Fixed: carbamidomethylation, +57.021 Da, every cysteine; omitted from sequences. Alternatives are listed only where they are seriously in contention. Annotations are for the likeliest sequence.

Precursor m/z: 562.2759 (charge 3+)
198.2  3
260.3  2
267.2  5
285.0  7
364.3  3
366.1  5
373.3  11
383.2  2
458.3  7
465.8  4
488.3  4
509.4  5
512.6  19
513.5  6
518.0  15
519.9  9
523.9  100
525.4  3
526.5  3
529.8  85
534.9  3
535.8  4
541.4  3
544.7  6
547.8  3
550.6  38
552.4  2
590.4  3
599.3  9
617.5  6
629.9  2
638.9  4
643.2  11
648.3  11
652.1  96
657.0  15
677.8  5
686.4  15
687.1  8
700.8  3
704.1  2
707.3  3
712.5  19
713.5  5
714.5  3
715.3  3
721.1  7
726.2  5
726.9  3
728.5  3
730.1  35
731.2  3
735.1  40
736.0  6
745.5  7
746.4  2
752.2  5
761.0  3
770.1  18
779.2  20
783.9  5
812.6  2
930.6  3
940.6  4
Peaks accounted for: 260.3 (y2 +LK) | 373.3 (y3 +I) | 488.3 (y4 +D) | 617.5 (y5 +E) | 745.5 (y6 +Q) | 930.6 (y8 +GK) | 465.8 (y8++) | 509.4 (y9++ +S) | 652.1 (y12++ +PST) | 735.1 (y13++ +S(ph)) | 779.2 (y14++ +S) | 519.9 (y14+++) | 383.2 (b3 +KSS(ph)) | 534.9 (b10++) | 657.0 (b12++ +ED) | 686.4 (y13-H3PO4++) | 730.1 (y14-H3PO4++) | 366.1 (b3-NH3) | 550.6 (b11-H3PO4++) | 721.1 (b14-H3PO4++) | 599.3 (b11++ or y5-H2O) | 643.2 (y12-H2O++ or y12-NH3++) | 648.3 (b12-NH3++ or b12-H2O++) | 770.1 (b14++ or y14-H2O++) | 529.8 (p-H3PO4+++) | 746.4 (y6 iso1)
Call: KSS(ph)PSTSGKQEDILK (strong, 95%)
Modifications: phosphorylation on S3 | Monoisotopic mass: 1683.8080 Da | Mass error: -1.3 ppm | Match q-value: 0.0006 | Precursor neutral mass: 1683.806 Da

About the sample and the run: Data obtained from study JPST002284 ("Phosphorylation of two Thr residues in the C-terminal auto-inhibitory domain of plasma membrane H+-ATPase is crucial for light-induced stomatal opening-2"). The sample comes from Arabidopsis thaliana. Sample conditions: material: guard cell protoplasts; extract: phosphopeptide enrichment (HAMMOC titania). The sample was digested using trypsin. These spectra were measured on LTQ Orbitrap. Expect fragment mass errors of up to 0.5 m/z.